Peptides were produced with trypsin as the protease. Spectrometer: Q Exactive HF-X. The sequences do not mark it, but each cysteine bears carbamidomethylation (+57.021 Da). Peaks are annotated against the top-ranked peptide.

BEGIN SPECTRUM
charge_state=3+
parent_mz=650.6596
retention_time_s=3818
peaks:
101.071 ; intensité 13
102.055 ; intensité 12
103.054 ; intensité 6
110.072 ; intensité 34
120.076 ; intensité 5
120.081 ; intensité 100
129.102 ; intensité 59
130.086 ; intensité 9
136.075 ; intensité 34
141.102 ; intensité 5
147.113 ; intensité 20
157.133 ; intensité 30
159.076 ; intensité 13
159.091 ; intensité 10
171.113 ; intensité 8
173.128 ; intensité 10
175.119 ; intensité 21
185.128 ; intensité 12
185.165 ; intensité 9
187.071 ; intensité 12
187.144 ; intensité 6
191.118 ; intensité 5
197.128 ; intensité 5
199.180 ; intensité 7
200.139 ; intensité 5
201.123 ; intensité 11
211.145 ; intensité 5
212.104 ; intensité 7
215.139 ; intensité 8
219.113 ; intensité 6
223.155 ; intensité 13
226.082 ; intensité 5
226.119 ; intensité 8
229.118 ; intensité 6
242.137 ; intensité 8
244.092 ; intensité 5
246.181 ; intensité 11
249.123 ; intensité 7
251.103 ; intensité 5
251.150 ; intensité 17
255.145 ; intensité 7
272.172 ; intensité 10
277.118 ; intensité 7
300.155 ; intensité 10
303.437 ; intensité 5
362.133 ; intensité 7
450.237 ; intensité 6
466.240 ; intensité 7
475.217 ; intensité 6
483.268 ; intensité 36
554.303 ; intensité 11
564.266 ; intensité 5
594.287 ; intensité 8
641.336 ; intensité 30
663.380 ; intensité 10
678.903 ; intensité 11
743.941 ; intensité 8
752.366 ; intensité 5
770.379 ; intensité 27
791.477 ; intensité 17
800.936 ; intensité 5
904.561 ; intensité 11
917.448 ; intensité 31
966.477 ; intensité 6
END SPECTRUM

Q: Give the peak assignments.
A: immonium E at 102.055 | immonium F at 120.081 | immonium Y at 136.075 | a2 at 157.133 | internal SA at 159.076 | y1 at 175.119 | b2 at 185.128 | internal TI-CO at 187.144 | internal TI-H2O at 197.128 | internal ID-CO at 201.123 | internal PN at 212.104 | internal TI at 215.139 | internal EN-H2O at 226.082 | internal ID at 229.118 | y4++ at 242.137 | internal EN at 244.092 | internal FE-CO at 249.123 | y2-NH3 at 255.145 | y2 at 272.172 | internal FE at 277.118 | b3 at 300.155 | y4-NH3 at 466.240 | y4 at 483.268 | y5 at 554.303 | b5 at 564.266 | y6 at 641.336 | y7-H2O at 752.366 | y7 at 770.379 | y8 at 917.448

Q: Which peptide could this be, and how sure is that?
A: AIDYTIENIFESAPNPR
Est. probability: 0.99
Alternative assignments: n/a